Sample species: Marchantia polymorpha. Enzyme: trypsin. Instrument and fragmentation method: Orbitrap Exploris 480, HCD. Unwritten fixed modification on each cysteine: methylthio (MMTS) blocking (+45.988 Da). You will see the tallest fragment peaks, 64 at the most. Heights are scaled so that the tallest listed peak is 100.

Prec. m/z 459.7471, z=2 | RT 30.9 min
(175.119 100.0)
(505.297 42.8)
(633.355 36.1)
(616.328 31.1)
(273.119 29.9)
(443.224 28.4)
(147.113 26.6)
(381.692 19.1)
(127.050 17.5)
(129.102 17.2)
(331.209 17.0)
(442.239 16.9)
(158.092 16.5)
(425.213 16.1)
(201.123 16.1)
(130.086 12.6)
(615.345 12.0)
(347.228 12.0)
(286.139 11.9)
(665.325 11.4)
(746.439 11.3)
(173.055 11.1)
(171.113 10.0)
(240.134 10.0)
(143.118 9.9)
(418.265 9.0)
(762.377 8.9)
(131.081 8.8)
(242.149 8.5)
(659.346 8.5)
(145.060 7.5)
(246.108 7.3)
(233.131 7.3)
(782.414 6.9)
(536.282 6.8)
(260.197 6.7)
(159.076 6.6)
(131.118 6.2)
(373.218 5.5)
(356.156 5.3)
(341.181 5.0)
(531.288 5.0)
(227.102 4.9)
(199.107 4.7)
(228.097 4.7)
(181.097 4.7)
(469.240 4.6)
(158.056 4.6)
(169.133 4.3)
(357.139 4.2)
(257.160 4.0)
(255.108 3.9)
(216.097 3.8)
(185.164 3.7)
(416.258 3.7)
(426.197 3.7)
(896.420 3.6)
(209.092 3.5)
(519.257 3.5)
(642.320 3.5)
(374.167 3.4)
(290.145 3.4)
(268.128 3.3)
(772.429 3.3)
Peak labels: 147.113: y1 +K; 260.197: y2 +I; 347.228: y3 +S; 418.265: y4 +A; 505.297: y5 +S; 633.355: y6 +Q; 746.439: y7 +I; 173.055: b2 +GD; 286.139: b3 +I; 129.102: y1-H2O; 130.086: y1-NH3; 201.123: y4-NH3^2; 615.345: y6-H2O; 616.328: y6-NH3; 268.128: b3-H2O; 145.060: a2; 228.097: int. SAS-H2O; 246.108: int. SAS; 374.167: int. QSAS
Ranked matches:
- GDIQSASIK: 0.99
Modified residues: none; Chemical formula: C38H67N11O15; Monoisotopic mass: 917.4818 Da; Precursor error: -2.4 ppm; Order taken from the database: G1-D2
Probable second peptide in the scan: M[+15.9949]LQDIQR/2 at m/z 460.23, with 175.119: y1; 416.258: y3; 531.288: y4; 659.346: y5; 772.429: y6